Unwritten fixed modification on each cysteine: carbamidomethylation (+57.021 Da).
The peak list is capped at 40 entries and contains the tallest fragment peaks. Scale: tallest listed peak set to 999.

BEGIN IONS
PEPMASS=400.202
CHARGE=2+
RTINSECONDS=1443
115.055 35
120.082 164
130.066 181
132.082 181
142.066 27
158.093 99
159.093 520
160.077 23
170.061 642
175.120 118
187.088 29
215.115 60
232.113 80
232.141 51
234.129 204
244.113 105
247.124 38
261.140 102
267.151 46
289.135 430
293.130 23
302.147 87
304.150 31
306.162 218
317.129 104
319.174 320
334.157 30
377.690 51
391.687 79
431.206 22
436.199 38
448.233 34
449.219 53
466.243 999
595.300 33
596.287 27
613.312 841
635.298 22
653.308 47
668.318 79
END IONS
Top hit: WFFSGR, firm
Modified residues: none; Elemental formula: C40H50N10O8; Calculated monoisotopic mass: 798.3813 Da; Explained intensity: 60%; Source protein: Ubiquitin domain-containing protein 2 (UBTD2, Q8WUN7); Observed mass: 798.389 Da; Order not shown by the fragments: none
Fragment ions:
120.08,imm F
158.09,y1-NH3
159.09,imm W
175.12,y1
215.12,y2-NH3
232.14,y2
302.15,y3-NH3
306.16,a2
319.17,y3
334.16,b2
391.69,prec-NH3++
448.23,y4-H2O
449.22,y4-NH3
466.24,y4
595.30,y5-H2O
596.29,y5-NH3
613.31,y5

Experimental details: The biological source of the sample is Homo sapiens. Proteins were cut into peptides with trypsin. These are HCD spectra.